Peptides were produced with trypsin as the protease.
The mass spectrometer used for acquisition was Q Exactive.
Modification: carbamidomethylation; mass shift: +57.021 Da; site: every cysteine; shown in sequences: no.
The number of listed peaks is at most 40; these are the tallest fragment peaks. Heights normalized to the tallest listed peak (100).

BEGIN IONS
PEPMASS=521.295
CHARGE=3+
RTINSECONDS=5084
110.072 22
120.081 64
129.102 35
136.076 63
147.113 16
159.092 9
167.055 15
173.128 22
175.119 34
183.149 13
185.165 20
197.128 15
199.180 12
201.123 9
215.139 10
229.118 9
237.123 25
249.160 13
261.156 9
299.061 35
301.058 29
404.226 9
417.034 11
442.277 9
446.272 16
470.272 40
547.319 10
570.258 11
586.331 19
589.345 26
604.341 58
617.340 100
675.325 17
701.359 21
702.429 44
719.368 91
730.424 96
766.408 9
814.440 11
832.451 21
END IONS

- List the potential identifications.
  RDVVFLIDGTTAVR
Probability correct: 99%

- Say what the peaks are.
  120.081 imm. F, 175.119 y1, 201.123 internal-ID-CO, 229.118 internal-ID, 442.277 a4, 446.272 y4, 470.272 b4, 547.319 y5, 586.331 y6-H2O, 589.345 a5, 604.341 y6, 617.340 b5, 701.359 y7-H2O, 702.429 a6, 719.368 y7, 730.424 b6, 814.440 y8-H2O, 832.451 y8

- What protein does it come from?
  Collagen type VI alpha 3 chain (A0A8C4H2E7), residues 1044 to 1057; it is shared, with other genes numbering 2.

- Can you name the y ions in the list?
  y1, y4, y5, y6, y7 and y8.